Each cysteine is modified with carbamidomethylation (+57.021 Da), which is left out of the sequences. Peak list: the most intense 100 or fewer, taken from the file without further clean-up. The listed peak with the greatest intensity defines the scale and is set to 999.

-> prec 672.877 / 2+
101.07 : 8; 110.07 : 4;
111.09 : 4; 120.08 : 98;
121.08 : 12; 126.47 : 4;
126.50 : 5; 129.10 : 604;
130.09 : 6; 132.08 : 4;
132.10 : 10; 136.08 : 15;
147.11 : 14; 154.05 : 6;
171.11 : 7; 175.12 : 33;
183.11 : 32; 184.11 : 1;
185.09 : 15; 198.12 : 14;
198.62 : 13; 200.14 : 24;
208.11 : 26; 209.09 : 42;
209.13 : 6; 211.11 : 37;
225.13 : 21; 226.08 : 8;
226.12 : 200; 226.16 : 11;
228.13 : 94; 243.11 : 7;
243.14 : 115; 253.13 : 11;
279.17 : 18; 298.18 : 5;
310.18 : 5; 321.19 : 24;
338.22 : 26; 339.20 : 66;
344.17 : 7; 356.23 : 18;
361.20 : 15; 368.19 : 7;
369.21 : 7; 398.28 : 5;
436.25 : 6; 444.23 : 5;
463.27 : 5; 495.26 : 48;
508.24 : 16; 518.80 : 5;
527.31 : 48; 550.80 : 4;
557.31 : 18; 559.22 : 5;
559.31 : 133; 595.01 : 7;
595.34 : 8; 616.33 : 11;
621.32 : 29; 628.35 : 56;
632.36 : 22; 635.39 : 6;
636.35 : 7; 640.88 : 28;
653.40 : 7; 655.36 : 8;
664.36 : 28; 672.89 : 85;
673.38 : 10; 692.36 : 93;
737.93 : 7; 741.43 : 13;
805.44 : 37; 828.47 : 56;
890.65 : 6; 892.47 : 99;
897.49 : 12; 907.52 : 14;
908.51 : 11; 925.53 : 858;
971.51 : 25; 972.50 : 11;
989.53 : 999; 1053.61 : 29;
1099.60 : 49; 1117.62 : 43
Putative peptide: LNKPSIALM(ox)WR (prob. 0.99)
PTMs: oxidation on M9
Explained intensity: 68%
Bond coverage: 10 of 10
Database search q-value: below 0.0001
Source protein: 6-phosphogluconate dehydrogenase, decarboxylating (SMACR_02832, A0A8S9A005)
Fragment assignments:
175.12	y1
185.09	int(PS)
200.14	a2
211.11	b2-NH3
226.16	int(KP)
228.13	b2
243.14	int(NK)
298.18	int(PSI)
338.22	b3-H2O
339.20	b3-NH3
344.17	y2-NH3
356.23	b3
361.20	y2
369.21	int(PSIA)
436.25	b4-NH3
444.23	y3-CH4SO
463.27	y8-CH4SO^2
495.26	y8^2
508.24	y3
527.31	y9-CH4SO^2
550.80	y9-NH3^2
559.31	y9^2
616.33	y10^2
621.32	y4
628.35	y5-CH4SO
635.39	b6-H2O
640.88	precursor-CH4SO^2
653.40	b6
664.36	precursor-NH3^2
692.36	y5
805.44	y6
828.47	y7-CH4SO
892.47	y7
925.53	y8-CH4SO
971.51	y8-H2O
972.50	y8-NH3
989.53	y8
1099.60	y9-H2O
1117.62	y9

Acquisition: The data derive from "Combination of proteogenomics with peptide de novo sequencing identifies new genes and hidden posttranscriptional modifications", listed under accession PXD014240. The analysed material came from Sordaria macrospora. Experimental condition: strain: R19027 (wild type); genotype: wild type; genome: PRJNA391581; material: mycelium; time: 7 days; medium: BMM liquid medium; method: trypsin digestion, pH 8. Digestion of the proteins employed trypsin.